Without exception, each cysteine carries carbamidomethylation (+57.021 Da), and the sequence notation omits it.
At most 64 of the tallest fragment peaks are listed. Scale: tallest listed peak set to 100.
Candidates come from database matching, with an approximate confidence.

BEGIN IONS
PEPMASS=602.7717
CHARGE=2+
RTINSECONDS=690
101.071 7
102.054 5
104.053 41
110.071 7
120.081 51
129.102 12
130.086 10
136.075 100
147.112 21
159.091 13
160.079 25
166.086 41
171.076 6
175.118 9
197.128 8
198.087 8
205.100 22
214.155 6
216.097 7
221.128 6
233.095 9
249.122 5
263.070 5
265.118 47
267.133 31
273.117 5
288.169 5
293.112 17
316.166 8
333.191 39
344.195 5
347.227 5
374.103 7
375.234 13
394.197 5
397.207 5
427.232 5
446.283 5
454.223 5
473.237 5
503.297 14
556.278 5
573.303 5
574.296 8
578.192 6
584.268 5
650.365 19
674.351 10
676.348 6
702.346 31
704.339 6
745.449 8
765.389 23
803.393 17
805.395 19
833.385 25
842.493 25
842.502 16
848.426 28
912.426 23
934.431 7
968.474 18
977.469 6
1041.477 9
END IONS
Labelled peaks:
| m/z | ion |
|---|---|
| 147.112 | y1 +K |
| 333.191 | y2 +W |
| 503.297 | y4 +GI |
| 650.365 | y5 +F |
| 765.389 | y6 +D |
| 912.426 | y7 +M[Oxidation] |
| 1041.477 | y8 +E |
| 293.112 | b2 +YE |
| 129.102 | y1-H2O |
| 130.086 | y1-NH3 |
| 316.166 | y2-NH3 |
| 848.426 | y7-CH4SO |
| 977.469 | y8-CH4SO |
| 265.118 | a2 |
| 263.070 | internal M[Oxidation]D |
| 102.054 | imm(E) |
| 104.053 | imm(M) |
| 120.081 | imm(F) |
| 136.075 | imm(Y) |
| 159.091 | imm(W) |
ID: YEM[Oxidation]DFGIWK
Reliability: 99%
Modified residues: oxidation on M3
Calculated mass: 1203.5270 Da
Bond coverage: 7 of 8
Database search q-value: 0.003

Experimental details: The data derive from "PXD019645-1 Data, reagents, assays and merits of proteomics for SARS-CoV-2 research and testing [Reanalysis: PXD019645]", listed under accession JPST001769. The digest was prepared with trypsin. Instrument: Orbitrap Fusion Lumos.